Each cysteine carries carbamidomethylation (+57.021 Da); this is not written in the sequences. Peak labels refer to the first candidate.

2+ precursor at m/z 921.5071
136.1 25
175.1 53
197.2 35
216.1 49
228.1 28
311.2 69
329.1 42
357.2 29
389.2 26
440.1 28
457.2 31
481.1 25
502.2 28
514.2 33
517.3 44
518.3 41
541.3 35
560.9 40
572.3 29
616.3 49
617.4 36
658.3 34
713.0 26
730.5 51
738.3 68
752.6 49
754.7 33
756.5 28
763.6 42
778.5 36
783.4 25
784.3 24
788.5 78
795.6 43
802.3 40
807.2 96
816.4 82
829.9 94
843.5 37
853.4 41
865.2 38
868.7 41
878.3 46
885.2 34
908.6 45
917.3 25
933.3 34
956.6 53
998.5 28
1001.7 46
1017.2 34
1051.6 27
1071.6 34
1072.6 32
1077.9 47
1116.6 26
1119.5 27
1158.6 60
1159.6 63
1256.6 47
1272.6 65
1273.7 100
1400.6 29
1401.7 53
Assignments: [(175.1, "y1"), (389.2, "y3"), (517.3, "y4"), (616.3, "y5"), (843.5, "y7"), (956.6, "y8"), (1071.6, "y9"), (1158.6, "y10"), (1272.6, "y11"), (1400.6, "y12"), (865.2, "y15^2"), (329.1, "b3"), (311.2, "b3-H2O")]
Possible sequences: {"ISQLQNSDLNLVQTIR": 0.99}
Modifications: none | Elemental formula: C78H136N24O27 | Calculated mass: 1841.0007 Da | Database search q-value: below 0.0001 | From protein: Chromosomal replication initiator protein DnaA (dnaA, Q11AE3) | Organism: Trichodesmium erythraeum | Precursor neutral mass: 1841.000 Da | Stretches of unproven order: S2-Q3, N10-L11, T14-I15

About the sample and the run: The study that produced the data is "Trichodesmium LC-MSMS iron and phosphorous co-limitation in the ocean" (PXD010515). Species of origin: Trichodesmium erythraeum IMS101. Recorded for this sample: strain: IMS101. Proteolysis: trypsin. Acquired on Orbitrap Fusion. Fragment m/z values are accurate only to about 0.5.